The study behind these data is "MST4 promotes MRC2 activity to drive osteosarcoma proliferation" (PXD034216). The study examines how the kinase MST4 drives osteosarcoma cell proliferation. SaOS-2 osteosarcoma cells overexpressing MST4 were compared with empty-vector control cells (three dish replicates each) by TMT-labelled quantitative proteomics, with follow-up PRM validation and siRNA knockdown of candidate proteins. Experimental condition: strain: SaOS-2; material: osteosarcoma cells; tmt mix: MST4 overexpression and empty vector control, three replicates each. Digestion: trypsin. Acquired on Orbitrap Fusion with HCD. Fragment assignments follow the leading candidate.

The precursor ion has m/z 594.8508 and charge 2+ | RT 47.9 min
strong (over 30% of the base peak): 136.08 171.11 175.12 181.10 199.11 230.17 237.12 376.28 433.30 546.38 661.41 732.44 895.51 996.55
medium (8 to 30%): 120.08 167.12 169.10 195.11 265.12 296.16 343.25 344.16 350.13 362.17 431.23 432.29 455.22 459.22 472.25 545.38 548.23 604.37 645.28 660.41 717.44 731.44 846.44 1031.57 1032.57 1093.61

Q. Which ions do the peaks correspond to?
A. y1+ +R 175.12, y4+ +PAE 472.25, y7+ +FNI 846.44, b1+ +(tmt)-L 343.25, b3+ +FN 604.37, b4+ +I 717.44, y4-NH3+ 455.22, imm(F) 120.08, tag ion 230.17

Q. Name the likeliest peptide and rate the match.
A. {"(tmt)-LFNIPAER": "98%"}

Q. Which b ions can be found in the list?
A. b1, b3 and b4.

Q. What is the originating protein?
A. Ubiquitin carboxyl-terminal hydrolase 4 (USP4, Q13107), residues 172 to 179.

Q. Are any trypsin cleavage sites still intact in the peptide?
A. Count: 0.

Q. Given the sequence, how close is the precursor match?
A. Using the theoretical m/z of 594.8506, one obtains an error of +0.4 ppm.